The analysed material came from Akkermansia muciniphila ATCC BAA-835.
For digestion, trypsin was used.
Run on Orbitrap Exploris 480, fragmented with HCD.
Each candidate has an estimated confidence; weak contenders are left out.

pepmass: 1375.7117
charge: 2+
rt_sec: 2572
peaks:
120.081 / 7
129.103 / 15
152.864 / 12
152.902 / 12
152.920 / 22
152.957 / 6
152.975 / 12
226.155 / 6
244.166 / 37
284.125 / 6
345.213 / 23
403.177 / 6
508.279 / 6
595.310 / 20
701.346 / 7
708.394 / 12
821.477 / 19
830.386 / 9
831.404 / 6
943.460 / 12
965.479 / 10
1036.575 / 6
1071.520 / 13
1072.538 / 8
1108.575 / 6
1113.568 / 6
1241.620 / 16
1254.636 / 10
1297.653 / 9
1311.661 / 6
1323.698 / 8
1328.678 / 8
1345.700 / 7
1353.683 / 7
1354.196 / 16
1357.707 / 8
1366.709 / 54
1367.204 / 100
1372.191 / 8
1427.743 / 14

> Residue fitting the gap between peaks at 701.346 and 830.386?
Observed difference: 129.040. Matching residue: glutamate (E). Residue mass: 129.043.

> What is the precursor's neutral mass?
2749.409 Da, found by subtracting 1.00728 from the m/z and multiplying the difference by 2.

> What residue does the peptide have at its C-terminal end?
That is lysine (K).

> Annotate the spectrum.
244.17 (y2); 345.21 (y3); 508.28 (y4); 595.31 (y5); 708.39 (y6); 821.48 (y7); 1108.58 (y10); 1323.70 (y12); 403.18 (b3); 701.35 (b6); 830.39 (b7); 943.46 (b8); 1071.52 (b9); 1241.62 (b11); 1328.68 (b12); 1427.74 (b13); 965.48 (b18 2+); 129.10 (y1-H2O); 226.16 (y2-H2O); 1311.66 (b12-NH3); 1113.57 (b21-NH3 2+); 1366.71 (parent-H2O 2+); 1367.20 (parent-NH3 2+)

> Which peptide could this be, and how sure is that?
MRDVAQEIQGLSVSQATDILSYTPK
Confidence: confident, 99%
Other contenders: n/a